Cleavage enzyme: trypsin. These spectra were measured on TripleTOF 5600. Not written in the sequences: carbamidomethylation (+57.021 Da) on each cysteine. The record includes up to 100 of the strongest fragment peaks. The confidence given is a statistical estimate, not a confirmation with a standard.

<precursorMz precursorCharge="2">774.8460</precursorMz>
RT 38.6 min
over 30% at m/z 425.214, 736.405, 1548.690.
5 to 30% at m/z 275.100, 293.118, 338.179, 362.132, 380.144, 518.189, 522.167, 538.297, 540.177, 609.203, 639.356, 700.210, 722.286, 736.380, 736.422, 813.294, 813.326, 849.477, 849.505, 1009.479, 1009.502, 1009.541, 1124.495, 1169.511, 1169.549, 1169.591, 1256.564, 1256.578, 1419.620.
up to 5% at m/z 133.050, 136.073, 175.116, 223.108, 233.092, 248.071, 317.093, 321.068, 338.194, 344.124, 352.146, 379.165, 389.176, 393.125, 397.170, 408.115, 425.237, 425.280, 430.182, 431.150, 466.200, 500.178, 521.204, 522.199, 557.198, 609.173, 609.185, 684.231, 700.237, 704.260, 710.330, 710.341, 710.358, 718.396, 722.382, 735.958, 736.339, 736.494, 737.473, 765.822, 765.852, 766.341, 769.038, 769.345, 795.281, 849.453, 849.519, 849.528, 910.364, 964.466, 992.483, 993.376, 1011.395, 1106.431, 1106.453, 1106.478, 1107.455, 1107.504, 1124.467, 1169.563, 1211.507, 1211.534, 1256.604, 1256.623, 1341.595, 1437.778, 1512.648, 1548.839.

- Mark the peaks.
  y1: 175.116
internal-SC: 248.071
b2-H2O: 275.100
b2: 293.118
internal-CC: 321.068
y2: 338.179
a3: 352.146
b3-H2O: 362.132
b3: 380.144
y3: 425.214
b4-H2O: 522.167
y4: 538.297
b4: 540.177
y5: 639.356
b5: 700.210
y11++: 710.330
y6-H2O: 718.396
y6: 736.405
precursor-H2O++: 765.852
precursor-NH3++: 766.341
b6-H2O: 795.281
b6: 813.294
y7: 849.477
y8-NH3: 992.483
b8-H2O: 993.376
y8: 1009.502
b8: 1011.395
b9-H2O: 1106.453
b9: 1124.467
y9: 1169.549
b10: 1211.507
y10: 1256.578
y11: 1419.620
precursor: 1548.690

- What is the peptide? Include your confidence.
  [Acetyl]-SYSCCLPTLSYR
Conf.: high

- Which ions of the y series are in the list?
  y1, y2, y3, y4, y5, y6, y7, y8, y9, y10 and y11.

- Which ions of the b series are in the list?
  b2, b3, b4, b5, b6, b8, b9 and b10.

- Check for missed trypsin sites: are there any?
  There are none.